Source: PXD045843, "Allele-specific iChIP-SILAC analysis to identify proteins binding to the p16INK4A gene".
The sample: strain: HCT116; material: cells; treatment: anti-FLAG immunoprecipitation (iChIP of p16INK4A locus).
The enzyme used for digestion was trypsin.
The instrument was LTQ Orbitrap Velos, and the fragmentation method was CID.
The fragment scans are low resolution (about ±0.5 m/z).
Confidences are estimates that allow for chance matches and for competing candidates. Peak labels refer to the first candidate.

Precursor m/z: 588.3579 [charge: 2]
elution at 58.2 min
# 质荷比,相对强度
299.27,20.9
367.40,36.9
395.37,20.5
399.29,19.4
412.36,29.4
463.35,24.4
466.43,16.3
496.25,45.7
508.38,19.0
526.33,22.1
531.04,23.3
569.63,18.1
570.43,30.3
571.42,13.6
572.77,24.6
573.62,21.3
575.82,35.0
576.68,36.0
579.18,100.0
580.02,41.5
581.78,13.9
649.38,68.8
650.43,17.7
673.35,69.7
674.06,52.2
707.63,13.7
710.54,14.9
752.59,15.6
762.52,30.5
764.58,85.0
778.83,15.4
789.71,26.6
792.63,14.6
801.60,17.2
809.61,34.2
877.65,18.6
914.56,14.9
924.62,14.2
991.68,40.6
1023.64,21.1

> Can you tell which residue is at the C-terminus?
Lysine, written K.

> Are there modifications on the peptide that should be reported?
Yes, list a heavy SILAC label on K11.

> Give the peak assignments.
- y(3), 367.40
- y(4), 466.43
- y(6), 707.63
- y(7), 764.58
- y(8), 877.65
- y(9), 991.68
- y(9)^2+, 496.25
- b(3), 299.27
- b(4), 412.36
- b(7), 710.54
- b(8), 809.61
- b(9), 924.62
- b(10), 1023.64
- b(4)-NH3, 395.37
- b(8)-NH3, 792.63
- parent-H2O^2+, 579.18

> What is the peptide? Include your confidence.
1. AINIGQLVDVK[Label:13C(6)] | 99%

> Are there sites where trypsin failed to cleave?
Missed sites: 0.

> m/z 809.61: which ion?
The peak at m/z 809.61 comes from b(8), that is, the first 8 residues (AINIGQLV), charge 1+.

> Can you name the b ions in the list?
b3, b4, b7, b8, b9 and b10.

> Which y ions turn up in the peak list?
y3, y4, y6, y7, y8 and y9.